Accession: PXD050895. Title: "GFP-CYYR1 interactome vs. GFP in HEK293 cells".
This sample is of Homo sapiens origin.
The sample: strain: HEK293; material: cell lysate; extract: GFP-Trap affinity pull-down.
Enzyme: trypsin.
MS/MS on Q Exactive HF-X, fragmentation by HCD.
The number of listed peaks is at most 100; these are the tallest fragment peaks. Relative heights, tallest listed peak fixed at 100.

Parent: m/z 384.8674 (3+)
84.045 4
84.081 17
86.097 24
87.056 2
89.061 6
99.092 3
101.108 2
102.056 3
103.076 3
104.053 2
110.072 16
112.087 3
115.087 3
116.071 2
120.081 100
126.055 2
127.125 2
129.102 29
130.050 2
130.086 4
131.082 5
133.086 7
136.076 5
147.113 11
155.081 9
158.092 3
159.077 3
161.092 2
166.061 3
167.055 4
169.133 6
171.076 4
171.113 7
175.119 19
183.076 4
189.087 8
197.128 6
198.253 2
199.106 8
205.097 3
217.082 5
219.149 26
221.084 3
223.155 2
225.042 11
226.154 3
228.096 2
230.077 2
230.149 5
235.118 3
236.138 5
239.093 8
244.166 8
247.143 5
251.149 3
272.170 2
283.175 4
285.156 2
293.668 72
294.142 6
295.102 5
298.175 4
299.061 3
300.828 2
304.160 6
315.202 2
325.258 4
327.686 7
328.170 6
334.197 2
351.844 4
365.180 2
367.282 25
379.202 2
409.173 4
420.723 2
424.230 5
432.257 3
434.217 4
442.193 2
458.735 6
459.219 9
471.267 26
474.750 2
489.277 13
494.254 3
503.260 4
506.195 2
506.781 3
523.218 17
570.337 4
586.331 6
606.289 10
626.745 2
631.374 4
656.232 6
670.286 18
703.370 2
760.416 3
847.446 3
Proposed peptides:
  FGTSETSKAPK	99%
Modified residues: none
Formula: C50H81N13O18
Calculated mass: 1151.5823 Da
Precursor mass error: -1.6 ppm
Intensity explained: 28%
Protein's organism: Homo sapiens
Measured neutral mass: 1151.580 Da
Residues whose order the peaks leave open: T6-K8
Fragment annotation: 84.045 imm. E-H2O | 84.081 imm. K-NH3 | 101.108 imm. K | 102.056 imm. E | 120.081 imm. F | 129.102 y1-H2O | 130.086 y1-NH3 | 147.113 y1 | 205.097 b2 | 226.154 y2-H2O | 244.166 y2 | 298.175 y3-NH3 | 315.202 y3 | 424.230 y8++ | 474.750 y9++ | 494.254 y10-H2O++ | 503.260 y10++ | 631.374 y6 | 760.416 y7 | 847.446 y8